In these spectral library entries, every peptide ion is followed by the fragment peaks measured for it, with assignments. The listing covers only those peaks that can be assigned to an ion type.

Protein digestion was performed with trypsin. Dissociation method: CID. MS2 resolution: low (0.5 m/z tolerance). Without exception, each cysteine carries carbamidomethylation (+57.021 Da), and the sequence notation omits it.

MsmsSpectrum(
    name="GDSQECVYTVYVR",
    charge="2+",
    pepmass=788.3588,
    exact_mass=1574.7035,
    peak_list={
    437.21: (100, "y3"),
    1139.40: (75, "b10"),
    800.41: (75, "y6"),
    637.33: (52, "y5"),
    1059.51: (49, "y8"),
    1121.44: (49, "b10-H2O"),
    776.32: (35, "b7"),
    779.43: (32, "precursor-H2O 2+"),
    939.36: (28, "b8"),
    1188.54: (27, "y9"),
    536.28: (26, "y4"),
    801.39: (23, "y6 iso1"),
    702.47: (21, "y11 2+"),
    899.47: (21, "y7"),
    1140.39: (19, "b10 iso1"),
    1040.38: (18, "b9"),
    1401.58: (17, "b12"),
    1302.47: (16, "b11"),
    1060.51: (15, "y8 iso1"),
    438.18: (15, "y3 iso1"),
    921.33: (14, "b8-H2O"),
    758.24: (13, "b7-H2O"),
    1189.60: (13, "y9 iso1"),
    658.90: (13, "y10 2+"),
    922.47: (10, "b8-H2O iso1"),
    638.31: (10, "y5 iso1"),
    677.12: (9, "b6"),
    940.32: (8, "b8 iso1"),
    1041.37: (8, "b9 iso1"),
    517.19: (7, "b5"),
    900.47: (7, "y7 iso1"),
    500.15: (7, "b5-NH3"),
    777.34: (6, "b7 iso1"),
    1022.35: (6, "b9-H2O")
}
)
Conf.: 99%

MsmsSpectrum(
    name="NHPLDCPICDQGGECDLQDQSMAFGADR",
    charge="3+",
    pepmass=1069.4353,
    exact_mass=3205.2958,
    peak_list={
    1395.27: (100, "b24 2+"),
    1097.46: (73, "y10"),
    854.32: (67, "y8"),
    982.51: (65, "y9"),
    1177.11: (56, "b20 2+"),
    1050.56: (55, "y19 2+"),
    1321.73: (53, "b23 2+"),
    565.23: (52, "y5"),
    1055.44: (52, "b18 2+"),
    636.26: (49, "y6"),
    1130.62: (43, "y20 2+"),
    929.03: (37, "y17 2+"),
    418.25: (37, "y4"),
    1315.78: (37, "y23 2+"),
    1423.73: (34, "b25 2+"),
    767.33: (32, "y7"),
    947.44: (31, "b8"),
    1112.90: (31, "b19 2+"),
    1225.45: (31, "y11"),
    992.95: (30, "y18 2+"),
    1235.73: (28, "y22 2+"),
    1211.66: (27, "b21-H2O 2+"),
    934.81: (27, "b16 2+"),
    1286.06: (27, "b22 2+"),
    991.50: (24, "b17 2+"),
    983.57: (24, "y9 iso1"),
    1312.71: (23, "b23-H2O 2+"),
    1222.43: (21, "b10"),
    1107.56: (20, "b9"),
    1478.15: (20, "y26 2+"),
    1516.57: (20, "b27 2+"),
    577.27: (19, "b5"),
    855.31: (18, "y8 iso1")
}
)
Conf.: 99%